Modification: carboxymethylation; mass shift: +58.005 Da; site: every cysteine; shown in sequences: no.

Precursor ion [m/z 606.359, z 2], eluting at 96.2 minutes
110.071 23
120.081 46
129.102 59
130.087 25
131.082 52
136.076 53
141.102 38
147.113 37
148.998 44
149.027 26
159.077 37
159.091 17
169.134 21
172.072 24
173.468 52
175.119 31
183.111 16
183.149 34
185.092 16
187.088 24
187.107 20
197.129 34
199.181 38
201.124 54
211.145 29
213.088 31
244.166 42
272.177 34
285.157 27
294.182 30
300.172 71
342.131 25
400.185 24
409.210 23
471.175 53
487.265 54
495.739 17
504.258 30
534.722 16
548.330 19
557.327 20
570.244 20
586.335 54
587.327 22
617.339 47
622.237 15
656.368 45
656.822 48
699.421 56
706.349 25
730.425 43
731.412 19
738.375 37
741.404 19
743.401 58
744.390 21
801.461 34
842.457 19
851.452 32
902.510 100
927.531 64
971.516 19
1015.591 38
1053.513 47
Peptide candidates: {"VPLTALLNQSR": "very strong"}
PTMs: none; Formula: C53H94N16O16; Calculated mass: 1210.7034 Da; Matched intensity: 17%; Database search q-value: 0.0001; Protein match: TRIO and F-actin-binding protein (TRIOBP, Q9H2D6); Position in protein: 2044-2054; Neutral mass: 1210.703 Da
Matched peaks:
169.134 → a2+
175.119 → y1+
197.129 → b2+
504.258 → y4+
617.339 → y5+
730.425 → y6+
801.461 → y7+
902.510 → y8+
1015.591 → y9+
Probably mixed in: NGIDILVGTPGR, 2+, precursor 606.34. Ions: b2+ 172.072, b3+ 285.157, b4+ 400.185, y5+ 487.265, y6+ 586.335, y7+ 699.421, y9+ 927.531

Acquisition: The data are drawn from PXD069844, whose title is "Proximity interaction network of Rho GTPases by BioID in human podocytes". The sample originates from Homo sapiens. BioID proximity labelling in immortalized human podocytes with BirA-tagged RhoA, Rac1 and Cdc42 baits. Baits cover wild-type, nucleotide-free and constitutively active forms to map interactors of each nucleotide state. Sample conditions: material: immortalized podocytes, streptavidin pulldown; treatment: BioID bait Cdc42; genotype: wild type. Cleavage enzyme: trypsin. The instrument used was Orbitrap Fusion.